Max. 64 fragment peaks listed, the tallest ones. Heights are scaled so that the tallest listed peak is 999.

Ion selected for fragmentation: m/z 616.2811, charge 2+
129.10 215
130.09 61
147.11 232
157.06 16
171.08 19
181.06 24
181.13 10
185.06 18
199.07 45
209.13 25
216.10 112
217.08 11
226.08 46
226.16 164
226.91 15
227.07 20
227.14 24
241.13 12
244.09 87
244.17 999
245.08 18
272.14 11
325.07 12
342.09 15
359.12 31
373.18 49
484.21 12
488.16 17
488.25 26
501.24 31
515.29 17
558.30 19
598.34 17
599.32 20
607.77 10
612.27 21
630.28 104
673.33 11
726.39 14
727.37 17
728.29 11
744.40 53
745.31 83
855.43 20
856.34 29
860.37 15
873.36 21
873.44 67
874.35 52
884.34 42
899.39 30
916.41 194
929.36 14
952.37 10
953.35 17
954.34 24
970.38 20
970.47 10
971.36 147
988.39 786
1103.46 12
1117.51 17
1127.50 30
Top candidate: NEDEQTRDPK, confident
Modified residues: none
Elemental formula: C48H78N16O22
Monoisotopic mass: 1230.5477 Da
Precursor error: -0.0 ppm
Matched intensity: 78%
Cleavages seen: 8 of 9
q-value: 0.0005
Stretches of unproven order: Q5-T6
Labelled peaks: y1 (147.11); y2 (244.17); y4 (515.29); y6 (744.40); y7 (873.44); y9 (1117.51); b2 (244.09); b3 (359.12); b4 (488.16); b7 (873.36); b8 (988.39); y1-H2O (129.10); y1-NH3 (130.09); y2-H2O (226.16); y2-NH3 (227.14); y5-H2O (598.34); y5-NH3 (599.32); y6-H2O (726.39); y6-NH3 (727.37); y7-H2O (855.43); b2-H2O (226.08); b2-NH3 (227.07); b3-NH3 (342.09); b7-NH3 (856.34); b8-H2O (970.38); b8-NH3 (971.36); a2 (216.10); parent-NH3 2+ (607.77); internal ED-CO (217.08); internal ED (245.08); internal RD (272.14); internal TRD (373.18); internal QTRD (501.24)

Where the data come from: Peptides were produced with trypsin as the protease. Instrument: Orbitrap Exploris 480, HCD.